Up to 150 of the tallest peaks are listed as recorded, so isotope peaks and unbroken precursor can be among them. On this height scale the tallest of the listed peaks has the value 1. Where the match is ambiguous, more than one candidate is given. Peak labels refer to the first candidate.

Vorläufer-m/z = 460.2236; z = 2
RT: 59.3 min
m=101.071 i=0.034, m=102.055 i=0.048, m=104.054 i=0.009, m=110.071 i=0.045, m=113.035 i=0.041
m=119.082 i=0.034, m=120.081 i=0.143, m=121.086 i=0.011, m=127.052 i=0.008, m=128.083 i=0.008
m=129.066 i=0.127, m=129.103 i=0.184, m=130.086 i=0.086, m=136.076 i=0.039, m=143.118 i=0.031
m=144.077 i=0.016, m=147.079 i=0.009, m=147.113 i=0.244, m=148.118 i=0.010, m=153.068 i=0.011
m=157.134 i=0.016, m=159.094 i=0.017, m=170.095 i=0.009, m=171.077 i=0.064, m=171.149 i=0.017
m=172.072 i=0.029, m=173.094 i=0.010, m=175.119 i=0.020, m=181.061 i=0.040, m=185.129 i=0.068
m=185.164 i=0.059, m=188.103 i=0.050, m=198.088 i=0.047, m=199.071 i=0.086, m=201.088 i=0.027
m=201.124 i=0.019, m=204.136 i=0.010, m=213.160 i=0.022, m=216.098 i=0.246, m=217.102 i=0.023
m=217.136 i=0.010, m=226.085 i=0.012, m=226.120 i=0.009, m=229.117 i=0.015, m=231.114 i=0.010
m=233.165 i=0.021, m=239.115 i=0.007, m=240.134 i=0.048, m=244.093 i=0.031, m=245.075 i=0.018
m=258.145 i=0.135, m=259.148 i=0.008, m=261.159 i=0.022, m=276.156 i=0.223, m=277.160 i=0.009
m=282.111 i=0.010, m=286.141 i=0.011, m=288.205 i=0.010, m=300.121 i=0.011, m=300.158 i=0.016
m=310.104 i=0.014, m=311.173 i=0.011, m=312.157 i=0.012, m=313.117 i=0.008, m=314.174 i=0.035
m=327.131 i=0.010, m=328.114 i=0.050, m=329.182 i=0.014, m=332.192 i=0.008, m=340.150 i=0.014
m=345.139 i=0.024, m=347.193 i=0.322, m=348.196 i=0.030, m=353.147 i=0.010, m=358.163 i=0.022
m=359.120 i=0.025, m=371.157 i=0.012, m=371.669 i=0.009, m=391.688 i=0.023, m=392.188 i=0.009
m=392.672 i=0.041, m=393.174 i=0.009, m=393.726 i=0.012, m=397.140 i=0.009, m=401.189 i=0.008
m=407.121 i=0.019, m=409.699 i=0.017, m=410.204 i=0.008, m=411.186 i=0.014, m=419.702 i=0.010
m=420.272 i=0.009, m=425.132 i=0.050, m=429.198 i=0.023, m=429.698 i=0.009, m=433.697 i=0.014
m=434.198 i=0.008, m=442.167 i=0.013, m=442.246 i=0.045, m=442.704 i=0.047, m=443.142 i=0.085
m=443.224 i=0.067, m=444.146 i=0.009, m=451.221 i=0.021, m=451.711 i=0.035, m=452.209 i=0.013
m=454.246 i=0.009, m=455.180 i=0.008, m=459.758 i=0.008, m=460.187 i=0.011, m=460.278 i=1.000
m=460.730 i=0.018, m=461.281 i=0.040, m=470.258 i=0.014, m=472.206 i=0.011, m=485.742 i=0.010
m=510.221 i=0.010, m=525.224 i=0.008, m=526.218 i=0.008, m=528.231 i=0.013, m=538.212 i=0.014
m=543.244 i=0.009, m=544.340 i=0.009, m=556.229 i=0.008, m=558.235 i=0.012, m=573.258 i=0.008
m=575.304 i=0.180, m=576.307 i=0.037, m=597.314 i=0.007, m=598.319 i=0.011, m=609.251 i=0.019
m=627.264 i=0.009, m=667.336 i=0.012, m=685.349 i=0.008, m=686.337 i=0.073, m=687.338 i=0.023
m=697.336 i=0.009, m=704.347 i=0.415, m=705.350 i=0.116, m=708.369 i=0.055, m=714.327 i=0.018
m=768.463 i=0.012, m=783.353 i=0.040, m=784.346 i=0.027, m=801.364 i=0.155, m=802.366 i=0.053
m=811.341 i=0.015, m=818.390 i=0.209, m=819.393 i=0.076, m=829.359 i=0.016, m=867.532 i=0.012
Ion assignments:
imm E	102.055
y1-H2O	129.103
y1-NH3	130.086
y1	147.113
y1 13C	148.118
internal IA-CO	157.134
internal AE-CO	173.094
internal IA	185.129
a2	188.103
b2-H2O	198.088
b2-NH3	199.071
internal AE	201.088
internal DI-CO	201.124
b2	216.098
b2 13C	217.102
internal NE-H2O	226.085
internal DI	229.117
internal NE	244.093
internal ED	245.075
y2-H2O	258.145
y2-H2O 13C	259.148
y2	276.156
y2 13C	277.160
internal DIA	300.158
internal IAE	314.174
b3-H2O	327.131
b3-NH3	328.114
y3-H2O	329.182
internal EDI-H2O	340.150
b3	345.139
y3	347.193
y3 13C	348.196
internal EDI	358.163
internal NED	359.120
y7-NH3++	401.189
y7++	409.699
y7++ 13C	410.204
internal EDIA	429.198
b4-NH3	443.142
b4-NH3 13C	444.146
precursor-H2O++	451.221
precursor-NH3++	451.711
precursor-NH3++ 13C	452.209
internal NEDI	472.206
b5-NH3	556.229
b5	573.258
y5	575.304
y5 13C	576.307
b6-NH3	627.264
y6-H2O	686.337
y6-H2O 13C	687.338
y6	704.347
y6 13C	705.350
y7-NH3	801.364
y7-NH3 13C	802.366
y7	818.390
y7 13C	819.393
ID: TNEDIAEK
Conf.: near certain, 99%
Formula: C37H62N10O17
Calculated monoisotopic mass: 918.4294 Da
Precursor error: +3.5 ppm
Share of listed intensity explained: 56%
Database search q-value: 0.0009
Precursor neutral mass: 918.433 Da
Peptide ends: one end was not made by the enzyme
Order not fixed by the main ion series: D4-I5

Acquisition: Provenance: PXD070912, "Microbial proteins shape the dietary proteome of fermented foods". Enzyme used for proteolysis: trypsin. Instrument = Orbitrap Exploris 480; fragmentation = HCD.